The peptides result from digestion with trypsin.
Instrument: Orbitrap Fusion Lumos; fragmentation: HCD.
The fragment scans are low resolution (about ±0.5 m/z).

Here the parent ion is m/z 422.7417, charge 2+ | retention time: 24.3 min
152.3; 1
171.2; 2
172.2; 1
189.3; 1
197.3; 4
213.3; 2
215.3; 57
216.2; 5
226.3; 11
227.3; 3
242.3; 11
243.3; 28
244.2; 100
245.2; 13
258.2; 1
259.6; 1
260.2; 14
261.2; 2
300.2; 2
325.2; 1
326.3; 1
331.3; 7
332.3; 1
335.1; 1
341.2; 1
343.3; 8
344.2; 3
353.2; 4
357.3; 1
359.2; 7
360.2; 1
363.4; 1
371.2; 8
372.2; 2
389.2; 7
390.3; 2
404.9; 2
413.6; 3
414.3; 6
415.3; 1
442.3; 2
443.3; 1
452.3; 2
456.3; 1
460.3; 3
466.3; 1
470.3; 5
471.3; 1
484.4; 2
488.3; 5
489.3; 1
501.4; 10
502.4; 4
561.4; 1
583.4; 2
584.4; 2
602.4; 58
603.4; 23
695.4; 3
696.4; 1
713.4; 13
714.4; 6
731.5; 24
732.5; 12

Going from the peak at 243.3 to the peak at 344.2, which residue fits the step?
Gap: 100.9 | Match: threonine (T) | Residue mass: 101.0

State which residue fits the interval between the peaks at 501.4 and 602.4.
Observed difference: 101.0. Matching residue: threonine (T). Residue mass: 101.0.

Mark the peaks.
y2 = 244.2, y6 = 602.4, a2 = 215.3, b2 = 243.3, y7 = 731.5, y6 M+1 = 603.4, y7-H2O = 713.4, y7 M+1 = 732.5, y5-H2O++ = 242.3, y2-H2O = 226.3, y5 = 501.4, y3 = 343.3, b5 = 502.4, b3 = 344.2

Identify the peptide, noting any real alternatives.
* LETSAVPK: 98%

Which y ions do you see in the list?
y2, y3, y5, y6 and y7.

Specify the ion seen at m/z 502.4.
The signal at m/z 502.4 is annotated b5: the first 5 residues (LETSA), charge 1+.

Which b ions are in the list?
b2, b3 and b5.

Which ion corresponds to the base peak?
What appears at m/z 244.2 is y2, namely the last 2 residues (PK), charge 1+.